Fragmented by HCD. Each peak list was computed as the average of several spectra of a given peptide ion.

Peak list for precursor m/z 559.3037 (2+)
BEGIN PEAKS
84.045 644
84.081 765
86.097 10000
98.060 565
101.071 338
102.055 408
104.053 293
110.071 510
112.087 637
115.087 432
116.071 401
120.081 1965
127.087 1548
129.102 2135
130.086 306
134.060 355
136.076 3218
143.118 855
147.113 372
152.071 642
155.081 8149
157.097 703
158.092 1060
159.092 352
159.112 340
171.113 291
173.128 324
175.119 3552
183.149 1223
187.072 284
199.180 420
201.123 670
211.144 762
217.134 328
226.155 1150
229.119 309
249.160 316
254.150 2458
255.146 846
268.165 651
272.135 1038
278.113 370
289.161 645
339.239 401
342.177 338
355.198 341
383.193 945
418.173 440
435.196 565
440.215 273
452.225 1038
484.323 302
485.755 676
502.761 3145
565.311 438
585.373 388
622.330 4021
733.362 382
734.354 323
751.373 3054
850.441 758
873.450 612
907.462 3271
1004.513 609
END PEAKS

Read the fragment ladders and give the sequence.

In neutral form, the 2+ precursor at m/z 559.3037 has a mass of 1116.593 Da.

y ions read from the C-terminal end; the starting point is water plus a proton (19.018):
y1 175.119: +156.101 = R
y2 289.161: +114.042 = N
y3 452.225: +163.064 = Y
y4 565.311: +113.086 = L/I
y5 622.330: +57.019 = G
y6 751.373: +129.043 = E
y7 850.441: +99.068 = V
y8 907.462: +57.021 = G
y9 1004.513: +97.051 = P
Difference between MH+ and the last y ion: 113.09 = L/I

In the b series, reading runs from the N-terminus and begins at a proton (1.007):
b2 211.144: +210.137 = maybe L/I + P; order not shown
b3 268.165: +57.021 = G

It matches IPGVEGIYNR, which is 1116.593 Da by calculation. The masses do not tell L from I, so that choice is not read from the ladders.

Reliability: 99%
What each peak is: 84.05: imm E-H2O, 86.10: imm L/I, 102.06: imm E, 112.09: imm R-NH3, 127.09: PG-CO internal, 129.10: GV-CO internal, 136.08: imm Y, 143.12: GI-CO internal, 155.08: PG internal, 157.10: GV internal, 158.09: y1-NH3+, 171.11: GI internal, 175.12: y1+, 183.15: a2+, 187.07: EG internal, 201.12: VE-CO internal, 211.14: b2+, 229.12: VE internal, 254.15: PGV internal, 268.17: b3+, 272.14: y2-NH3+, 278.11: YN internal, 289.16: y2+, 383.19: PGVE internal, 435.20: y3-NH3+, 440.22: PGVEG internal, 452.23: y3+, 502.76: y9++, 565.31: y4+, 622.33: y5+, 733.36: y6-H2O+, 734.35: y6-H2O+ 13C, 751.37: y6+, 850.44: y7+, 907.46: y8+, 1004.51: y9+